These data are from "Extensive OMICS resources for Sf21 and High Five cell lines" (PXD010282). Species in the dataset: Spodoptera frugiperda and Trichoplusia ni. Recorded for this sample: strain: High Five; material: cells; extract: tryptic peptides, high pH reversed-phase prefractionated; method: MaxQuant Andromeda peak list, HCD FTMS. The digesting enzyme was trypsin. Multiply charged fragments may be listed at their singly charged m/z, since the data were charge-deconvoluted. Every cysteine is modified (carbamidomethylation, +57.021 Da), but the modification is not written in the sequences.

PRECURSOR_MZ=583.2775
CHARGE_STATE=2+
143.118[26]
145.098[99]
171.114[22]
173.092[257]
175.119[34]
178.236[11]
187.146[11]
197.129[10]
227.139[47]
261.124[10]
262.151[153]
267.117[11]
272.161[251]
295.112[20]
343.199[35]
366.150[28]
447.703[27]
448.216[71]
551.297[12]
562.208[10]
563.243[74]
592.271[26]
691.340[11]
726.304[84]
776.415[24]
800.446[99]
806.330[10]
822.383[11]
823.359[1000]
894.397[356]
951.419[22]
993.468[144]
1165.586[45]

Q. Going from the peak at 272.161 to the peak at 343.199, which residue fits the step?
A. Subtraction gives 71.038, which matches the residue mass of alanine (A) (71.037).

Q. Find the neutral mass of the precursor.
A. In daltons, 1164.540, from (m/z − 1.00728) × 2.

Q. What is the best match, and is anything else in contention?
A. TAVAPYDADSR - firm

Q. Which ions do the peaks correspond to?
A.
823.359,y7
894.397,y8
173.092,b2
272.161,b3
262.151,y2
993.468,y9
145.098,a2
726.304,y6
563.243,y5
448.216,y4
343.199,b4
175.119,y1
447.703,y8++
143.118,internal AV-CO
171.114,internal AV
261.124,internal PY
806.330,y7-NH3